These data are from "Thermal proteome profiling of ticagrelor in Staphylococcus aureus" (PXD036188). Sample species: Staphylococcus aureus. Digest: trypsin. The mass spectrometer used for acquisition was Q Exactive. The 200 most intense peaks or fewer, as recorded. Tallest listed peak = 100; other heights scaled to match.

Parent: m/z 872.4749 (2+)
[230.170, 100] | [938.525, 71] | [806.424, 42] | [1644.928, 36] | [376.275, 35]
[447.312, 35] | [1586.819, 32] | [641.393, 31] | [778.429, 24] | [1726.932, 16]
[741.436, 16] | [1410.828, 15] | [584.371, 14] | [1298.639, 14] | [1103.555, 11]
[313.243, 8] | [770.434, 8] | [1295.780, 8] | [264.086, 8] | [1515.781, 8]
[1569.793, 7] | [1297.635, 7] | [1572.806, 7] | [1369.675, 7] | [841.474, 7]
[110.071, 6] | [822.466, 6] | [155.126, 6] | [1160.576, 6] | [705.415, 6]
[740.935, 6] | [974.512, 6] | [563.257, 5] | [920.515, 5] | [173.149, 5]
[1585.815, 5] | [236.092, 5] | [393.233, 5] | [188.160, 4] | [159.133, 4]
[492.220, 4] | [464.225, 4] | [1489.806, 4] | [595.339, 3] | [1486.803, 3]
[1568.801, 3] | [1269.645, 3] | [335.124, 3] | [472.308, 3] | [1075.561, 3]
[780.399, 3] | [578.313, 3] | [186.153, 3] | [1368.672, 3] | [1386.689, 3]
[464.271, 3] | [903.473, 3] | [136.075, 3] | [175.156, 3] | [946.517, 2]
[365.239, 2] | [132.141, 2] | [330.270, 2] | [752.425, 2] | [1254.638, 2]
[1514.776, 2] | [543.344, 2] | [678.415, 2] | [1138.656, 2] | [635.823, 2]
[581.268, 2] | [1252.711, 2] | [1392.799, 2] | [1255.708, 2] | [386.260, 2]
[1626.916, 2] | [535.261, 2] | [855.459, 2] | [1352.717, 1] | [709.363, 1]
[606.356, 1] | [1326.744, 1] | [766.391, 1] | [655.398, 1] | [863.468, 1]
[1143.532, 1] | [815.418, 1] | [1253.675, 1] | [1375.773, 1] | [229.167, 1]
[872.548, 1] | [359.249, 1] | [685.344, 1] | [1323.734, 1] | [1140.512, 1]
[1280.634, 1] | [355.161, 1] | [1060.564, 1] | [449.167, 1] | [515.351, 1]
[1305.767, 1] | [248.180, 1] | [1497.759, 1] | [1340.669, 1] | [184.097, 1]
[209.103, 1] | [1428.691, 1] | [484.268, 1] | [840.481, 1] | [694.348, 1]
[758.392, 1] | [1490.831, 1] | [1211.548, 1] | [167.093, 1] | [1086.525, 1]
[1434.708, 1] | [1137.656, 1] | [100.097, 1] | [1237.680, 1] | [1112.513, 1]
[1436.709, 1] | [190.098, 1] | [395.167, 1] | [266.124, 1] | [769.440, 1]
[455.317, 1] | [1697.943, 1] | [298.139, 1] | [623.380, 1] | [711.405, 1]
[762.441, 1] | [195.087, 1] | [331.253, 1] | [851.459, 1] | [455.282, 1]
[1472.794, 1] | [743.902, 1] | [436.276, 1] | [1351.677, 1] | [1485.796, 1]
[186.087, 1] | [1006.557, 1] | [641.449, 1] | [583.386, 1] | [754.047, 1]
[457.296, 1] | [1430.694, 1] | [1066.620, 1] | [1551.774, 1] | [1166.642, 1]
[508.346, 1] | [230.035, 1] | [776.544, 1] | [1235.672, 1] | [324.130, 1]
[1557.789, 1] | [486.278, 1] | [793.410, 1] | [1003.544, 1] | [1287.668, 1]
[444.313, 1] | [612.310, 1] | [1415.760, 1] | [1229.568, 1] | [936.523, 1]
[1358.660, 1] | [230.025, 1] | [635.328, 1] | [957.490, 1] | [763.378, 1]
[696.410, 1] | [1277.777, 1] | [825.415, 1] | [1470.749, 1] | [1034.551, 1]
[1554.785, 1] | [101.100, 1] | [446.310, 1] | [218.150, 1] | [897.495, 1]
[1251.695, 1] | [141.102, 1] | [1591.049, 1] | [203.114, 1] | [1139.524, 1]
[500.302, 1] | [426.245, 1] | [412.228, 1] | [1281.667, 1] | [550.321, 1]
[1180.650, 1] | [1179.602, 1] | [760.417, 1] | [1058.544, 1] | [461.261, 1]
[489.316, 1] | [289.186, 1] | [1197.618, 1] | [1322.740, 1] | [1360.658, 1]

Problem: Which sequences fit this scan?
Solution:
* (tmt)-YANK(succ)PAEGHAK(tmt) - 0.90

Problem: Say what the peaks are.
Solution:
y1 +K(tmt) 376.275
y2 +A 447.312
y3 +H 584.371
y4 +G 641.393
y5 +E 770.434
y6 +A 841.474
y7 +P 938.525
y8 +K(succ) 1166.642
b1 +(tmt)-Y 393.233
b2 +A 464.271
b3 +N 578.313
b4 +K(succ) 806.424
b5 +P 903.473
b6 +A 974.512
b7 +E 1103.555
b8 +G 1160.576
b9 +H 1297.635
b10 +A 1368.672
y1-NH3 359.249
y4-H2O 623.380
y5-H2O 752.425
y7-H2O 920.515
b6-NH3 957.490
b7-NH3 1086.525
a1 365.239
a2 436.276
a3 550.321
a4 778.429
a6 946.517
a7 1075.561
a9 1269.645
p-H2O²⁺ 863.468
GH-CO internal 167.093
AN internal 186.087
GH internal 195.087
HA internal 209.103
GHA internal 266.124
PAE internal 298.139
EGH internal 324.130
PAEG internal 355.161
AEGH internal 395.167
PAEGH internal 492.220
PAEGHA internal 563.257
imm(H) 110.071
imm(Y) 136.075
whole tag 230.170

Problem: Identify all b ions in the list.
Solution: b1, b2, b3, b4, b5, b6, b7, b8, b9 and b10.

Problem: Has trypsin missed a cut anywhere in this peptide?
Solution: No site was missed.

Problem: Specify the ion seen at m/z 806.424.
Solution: m/z 806.424 is assigned as b4, that is, the first 4 residues (YANK), charge 1+.